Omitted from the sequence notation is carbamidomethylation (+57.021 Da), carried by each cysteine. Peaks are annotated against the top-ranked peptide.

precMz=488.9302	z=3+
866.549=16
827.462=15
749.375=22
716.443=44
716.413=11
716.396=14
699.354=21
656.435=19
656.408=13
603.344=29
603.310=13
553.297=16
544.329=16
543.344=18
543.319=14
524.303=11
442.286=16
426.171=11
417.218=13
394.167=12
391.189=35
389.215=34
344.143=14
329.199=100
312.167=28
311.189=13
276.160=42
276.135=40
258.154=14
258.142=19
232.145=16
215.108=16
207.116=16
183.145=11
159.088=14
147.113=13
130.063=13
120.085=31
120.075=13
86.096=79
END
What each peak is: 147.113 is y1+ +K, 276.160 is y2+ +E, 391.189 is y3+ +D, 603.344 is y5+ +IV, 749.375 is b6+, 258.154 is y2-H2O+, 827.462 is y7-NH3+, 417.218 is b4-H2O+, 603.310 is b5-H2O+, 86.096 is imm. L/I, 120.085 is imm. F
Matches:
  LSSFWQLIVDEK (prob. 90%)
Modifications: none
Molecular formula: C69H105N15O20
Calculated monoisotopic mass: 1463.7660 Da
Precursor mass error: +1.9 ppm
Share of listed intensity explained: 34%
Source protein: Stalled ribosome sensor GCN1 (GCN1, Q92616)
Position in protein: 510-521
Protein's organism: Homo sapiens
Observed mass: 1463.769 Da

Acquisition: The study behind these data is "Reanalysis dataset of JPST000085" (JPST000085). Taxonomy: Homo sapiens. Sample details: strain: 585A1 induced pluripotent stem cell line; material: cells. Protease used: trypsin. Instrument: TripleTOF 5600.